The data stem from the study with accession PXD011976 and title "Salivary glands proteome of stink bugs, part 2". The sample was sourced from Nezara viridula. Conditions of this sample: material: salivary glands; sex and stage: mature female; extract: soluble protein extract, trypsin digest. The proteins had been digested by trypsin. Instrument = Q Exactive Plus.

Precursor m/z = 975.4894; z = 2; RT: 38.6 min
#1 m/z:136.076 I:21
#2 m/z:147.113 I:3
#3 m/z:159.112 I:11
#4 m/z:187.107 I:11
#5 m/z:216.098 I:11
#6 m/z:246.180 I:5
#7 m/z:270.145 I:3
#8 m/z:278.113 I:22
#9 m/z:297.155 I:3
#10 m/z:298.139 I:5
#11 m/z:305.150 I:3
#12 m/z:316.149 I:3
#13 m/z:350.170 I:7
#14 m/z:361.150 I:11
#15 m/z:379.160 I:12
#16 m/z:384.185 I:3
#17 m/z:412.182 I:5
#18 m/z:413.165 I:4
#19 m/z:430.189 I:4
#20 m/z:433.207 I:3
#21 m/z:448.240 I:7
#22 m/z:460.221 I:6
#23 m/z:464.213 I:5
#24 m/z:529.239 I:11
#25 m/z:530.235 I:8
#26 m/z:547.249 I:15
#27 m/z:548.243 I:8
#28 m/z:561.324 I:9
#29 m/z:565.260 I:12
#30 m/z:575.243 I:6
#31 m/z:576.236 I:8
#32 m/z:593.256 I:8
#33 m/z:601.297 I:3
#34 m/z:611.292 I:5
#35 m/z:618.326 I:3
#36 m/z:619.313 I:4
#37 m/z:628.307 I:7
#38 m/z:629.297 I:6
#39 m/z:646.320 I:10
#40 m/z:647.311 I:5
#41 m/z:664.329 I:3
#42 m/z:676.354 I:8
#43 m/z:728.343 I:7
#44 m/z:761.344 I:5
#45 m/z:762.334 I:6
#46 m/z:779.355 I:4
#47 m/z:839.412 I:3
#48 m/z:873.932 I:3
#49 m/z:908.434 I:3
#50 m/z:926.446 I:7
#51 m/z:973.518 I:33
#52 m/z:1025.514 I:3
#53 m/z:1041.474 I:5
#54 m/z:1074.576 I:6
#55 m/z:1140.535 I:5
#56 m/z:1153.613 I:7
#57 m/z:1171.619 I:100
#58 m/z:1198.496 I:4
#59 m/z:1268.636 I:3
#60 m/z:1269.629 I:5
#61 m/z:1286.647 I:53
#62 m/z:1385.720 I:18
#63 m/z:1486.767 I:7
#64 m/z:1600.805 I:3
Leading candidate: SVYNTVDPTPSLDLSDVK (very high, 99%)
Mods: none
Elemental formula: C85H136N20O32
Calculated mass: 1948.9630 Da
Bond coverage: 13 of 17
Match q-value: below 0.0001
Organism: Nezara viridula
Fragment matches:
#1 m/z:136.076 I:21 ann:imm. Y
#2 m/z:147.113 I:3 ann:y(1)
#3 m/z:159.112 I:11 ann:a(2)
#4 m/z:187.107 I:11 ann:b(2)
#5 m/z:216.098 I:11 ann:int NT
#6 m/z:246.180 I:5 ann:y(2)
#7 m/z:270.145 I:3 ann:?
#8 m/z:278.113 I:22 ann:int YN
#9 m/z:297.155 I:3 ann:?
#10 m/z:298.139 I:5 ann:int TVD-H2O
#11 m/z:305.150 I:3 ann:?
#12 m/z:316.149 I:3 ann:int TVD
#13 m/z:350.170 I:7 ann:b(3)
#14 m/z:361.150 I:11 ann:int YNT-H2O
#15 m/z:379.160 I:12 ann:int YNT
#16 m/z:384.185 I:3 ann:?
#17 m/z:412.182 I:5 ann:?
#18 m/z:413.165 I:4 ann:?
#19 m/z:430.189 I:4 ann:int NTVD
#20 m/z:433.207 I:3 ann:?
#21 m/z:448.240 I:7 ann:y(4)
#22 m/z:460.221 I:6 ann:?
#23 m/z:464.213 I:5 ann:b(4)
#24 m/z:529.239 I:11 ann:?
#25 m/z:530.235 I:8 ann:?
#26 m/z:547.249 I:15 ann:b(5)-H2O
#27 m/z:548.243 I:8 ann:?
#28 m/z:561.324 I:9 ann:y(5)
#29 m/z:565.260 I:12 ann:b(5)
#30 m/z:575.243 I:6 ann:?
#31 m/z:576.236 I:8 ann:?
#32 m/z:593.256 I:8 ann:?
#33 m/z:601.297 I:3 ann:?
#34 m/z:611.292 I:5 ann:?
#35 m/z:618.326 I:3 ann:?
#36 m/z:619.313 I:4 ann:?
#37 m/z:628.307 I:7 ann:?
#38 m/z:629.297 I:6 ann:?
#39 m/z:646.320 I:10 ann:b(6)-H2O
#40 m/z:647.311 I:5 ann:?
#41 m/z:664.329 I:3 ann:b(6)
#42 m/z:676.354 I:8 ann:y(6)
#43 m/z:728.343 I:7 ann:?
#44 m/z:761.344 I:5 ann:b(7)-H2O
#45 m/z:762.334 I:6 ann:b(7)-NH3
#46 m/z:779.355 I:4 ann:b(7)
#47 m/z:839.412 I:3 ann:?
#48 m/z:873.932 I:3 ann:y(16)-NH3 2+
#49 m/z:908.434 I:3 ann:?
#50 m/z:926.446 I:7 ann:?
#51 m/z:973.518 I:33 ann:y(9)
#52 m/z:1025.514 I:3 ann:?
#53 m/z:1041.474 I:5 ann:?
#54 m/z:1074.576 I:6 ann:y(10)
#55 m/z:1140.535 I:5 ann:?
#56 m/z:1153.613 I:7 ann:y(11)-H2O
#57 m/z:1171.619 I:100 ann:y(11)
#58 m/z:1198.496 I:4 ann:?
#59 m/z:1268.636 I:3 ann:y(12)-H2O
#60 m/z:1269.629 I:5 ann:y(12)-NH3
#61 m/z:1286.647 I:53 ann:y(12)
#62 m/z:1385.720 I:18 ann:y(13)
#63 m/z:1486.767 I:7 ann:y(14)
#64 m/z:1600.805 I:3 ann:y(15)